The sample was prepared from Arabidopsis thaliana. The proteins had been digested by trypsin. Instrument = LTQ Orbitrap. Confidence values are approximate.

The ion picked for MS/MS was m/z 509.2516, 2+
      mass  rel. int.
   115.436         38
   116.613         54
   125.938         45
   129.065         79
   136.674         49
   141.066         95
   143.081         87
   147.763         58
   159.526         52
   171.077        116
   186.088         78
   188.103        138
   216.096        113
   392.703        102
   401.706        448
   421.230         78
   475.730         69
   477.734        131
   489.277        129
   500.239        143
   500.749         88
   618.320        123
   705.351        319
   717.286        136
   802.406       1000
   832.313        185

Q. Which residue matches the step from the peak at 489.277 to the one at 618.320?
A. The observed gap, 129.043, agrees with the residue mass of glutamate (E), 129.043.

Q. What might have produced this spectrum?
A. NTPSESVQR
How sure: 99%

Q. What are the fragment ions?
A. 489.28 (y4); 618.32 (y5); 705.35 (y6); 802.41 (y7); 401.71 (y7²⁺); 216.10 (b2); 392.70 (y7-H2O²⁺); 188.10 (a2)

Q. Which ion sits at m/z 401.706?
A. The ion at m/z 401.706 is y7²⁺, corresponding to the last 7 residues (PSESVQR), charge 2+.

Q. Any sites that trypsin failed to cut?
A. No missed sites.

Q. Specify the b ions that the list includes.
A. b2.